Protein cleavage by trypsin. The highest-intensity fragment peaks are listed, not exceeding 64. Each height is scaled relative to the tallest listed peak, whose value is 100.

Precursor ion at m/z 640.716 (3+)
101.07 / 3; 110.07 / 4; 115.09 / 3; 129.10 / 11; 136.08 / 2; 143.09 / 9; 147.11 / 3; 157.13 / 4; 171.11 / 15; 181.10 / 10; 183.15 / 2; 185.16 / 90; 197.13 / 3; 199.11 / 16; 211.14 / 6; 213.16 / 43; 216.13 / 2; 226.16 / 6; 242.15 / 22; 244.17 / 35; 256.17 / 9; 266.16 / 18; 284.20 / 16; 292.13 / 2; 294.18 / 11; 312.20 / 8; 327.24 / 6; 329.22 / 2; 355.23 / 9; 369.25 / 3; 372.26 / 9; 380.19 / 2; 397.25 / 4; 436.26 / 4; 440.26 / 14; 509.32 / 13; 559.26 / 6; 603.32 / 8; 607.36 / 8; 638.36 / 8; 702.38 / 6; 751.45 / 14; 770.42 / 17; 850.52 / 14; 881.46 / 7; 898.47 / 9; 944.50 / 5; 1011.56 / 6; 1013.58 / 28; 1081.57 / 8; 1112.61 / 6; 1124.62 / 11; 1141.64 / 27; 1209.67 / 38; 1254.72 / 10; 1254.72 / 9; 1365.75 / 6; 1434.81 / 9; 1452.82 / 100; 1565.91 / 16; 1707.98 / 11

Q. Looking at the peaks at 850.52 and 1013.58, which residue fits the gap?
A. The gap amounts to 163.06; the matching residue is tyrosine (Y) at residue mass 163.06.

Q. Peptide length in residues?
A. 17 residues in total.

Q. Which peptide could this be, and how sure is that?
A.
1) IVAALPTIQYVLEHKPK, 99%

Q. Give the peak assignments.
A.
y12 1452.82
a2 185.16
b2 213.16
y2 244.17
y8 1013.58
y9 1141.64
internal-IQ 242.15
internal-HK 266.16
b3 284.20
internal-PT 199.11
y13 1565.91
internal-VA 171.11
y6 751.45
y7 850.52
y4 509.32
y1-H2O 129.10
y15 1707.98
y9-NH3 1124.62
y10 1254.72
internal-PT-H2O 181.10
internal-AAL 256.17
y12-H2O 1434.81
y3 372.26
b4 355.23
y5 638.36
internal-PTIQY 603.32
y2-H2O 226.16
a4 327.24
internal-LP 211.14
internal-PTIQYV 702.38
H immonium 110.07
Q immonium 101.07
y1 147.11
Y immonium 136.08
internal-LEH 380.19
internal-QY 292.13
internal-LP-CO 183.15